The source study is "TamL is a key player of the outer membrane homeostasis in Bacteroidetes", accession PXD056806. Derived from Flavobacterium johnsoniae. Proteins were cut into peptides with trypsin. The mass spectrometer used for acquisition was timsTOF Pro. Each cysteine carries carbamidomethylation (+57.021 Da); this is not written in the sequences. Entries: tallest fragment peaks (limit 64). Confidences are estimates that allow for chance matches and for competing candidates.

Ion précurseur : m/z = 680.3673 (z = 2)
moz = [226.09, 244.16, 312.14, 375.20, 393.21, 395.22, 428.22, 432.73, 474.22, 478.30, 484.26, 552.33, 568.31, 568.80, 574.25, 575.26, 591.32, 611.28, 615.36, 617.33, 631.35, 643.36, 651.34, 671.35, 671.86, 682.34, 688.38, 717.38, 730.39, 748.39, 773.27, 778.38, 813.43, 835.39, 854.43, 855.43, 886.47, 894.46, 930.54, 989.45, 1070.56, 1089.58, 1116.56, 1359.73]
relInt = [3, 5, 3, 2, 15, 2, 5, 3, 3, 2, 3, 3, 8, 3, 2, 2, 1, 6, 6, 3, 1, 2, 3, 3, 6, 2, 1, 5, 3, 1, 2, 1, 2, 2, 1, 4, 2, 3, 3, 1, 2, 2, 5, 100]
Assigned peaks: y2 (244.16); b4-H2O (375.20); b4 (393.21); y9 2+ (484.26); y11 2+ (568.31); a6 (615.36); b6 (643.36); precursor-H2O 2+ (671.35); precursor-NH3 2+ (671.86); y7 (717.38); b7 (730.39); b8-H2O (813.43); y8 (854.43); b11 (1116.56); precursor (1359.73)
Call: [-17.0265]-QLPALHSTVGEPK, firm, 99%
Mods: cyclisation to pyroglutamate on the N-terminus | Chemical formula: C61H98N16O19 | Error: +0.5 ppm | Bonds covered: 6 of 12 | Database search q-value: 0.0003 | Precursor neutral mass: 1358.720 Da